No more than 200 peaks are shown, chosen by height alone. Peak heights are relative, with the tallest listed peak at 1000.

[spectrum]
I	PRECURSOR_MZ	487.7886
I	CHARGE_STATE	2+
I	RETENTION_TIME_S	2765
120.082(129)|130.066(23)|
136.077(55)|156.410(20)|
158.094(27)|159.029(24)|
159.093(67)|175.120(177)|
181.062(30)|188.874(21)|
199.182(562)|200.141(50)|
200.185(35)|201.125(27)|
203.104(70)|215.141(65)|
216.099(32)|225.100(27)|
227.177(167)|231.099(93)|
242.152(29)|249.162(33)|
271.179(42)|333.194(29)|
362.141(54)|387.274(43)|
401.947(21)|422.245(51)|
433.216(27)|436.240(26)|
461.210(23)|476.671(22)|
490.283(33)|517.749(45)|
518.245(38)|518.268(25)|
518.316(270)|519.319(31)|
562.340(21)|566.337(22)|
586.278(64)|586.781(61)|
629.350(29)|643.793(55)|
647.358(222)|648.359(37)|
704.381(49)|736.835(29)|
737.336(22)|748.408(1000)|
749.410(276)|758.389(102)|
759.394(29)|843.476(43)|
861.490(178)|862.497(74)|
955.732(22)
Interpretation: LLTEMVLR
Est. probability: 99%
Mods: none
Error: -0.4 ppm
Backbone bonds with an ion: 6 of 7
Observed mass: 973.563 Da
Labelled peaks: 158.094: y1-NH3 | 175.120: y1 | 199.182: a2 | 200.185: a2 iso1 | 203.104: internal TE-CO | 215.141: internal LT | 227.177: b2 | 231.099: internal TE | 271.179: y2-NH3 | 362.141: internal TEM | 387.274: y3 | 422.245: y7-H2O++ | 461.210: internal TEMV | 518.316: y4 | 519.319: y4 iso1 | 629.350: y5-H2O | 647.358: y5 | 648.359: y5 iso1 | 748.408: y6 | 749.410: y6 iso1 | 843.476: y7-H2O | 861.490: y7 | 862.497: y7 iso1

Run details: The digest was prepared with trypsin. Instrument: Orbitrap Exploris 480 (fragmentation by HCD).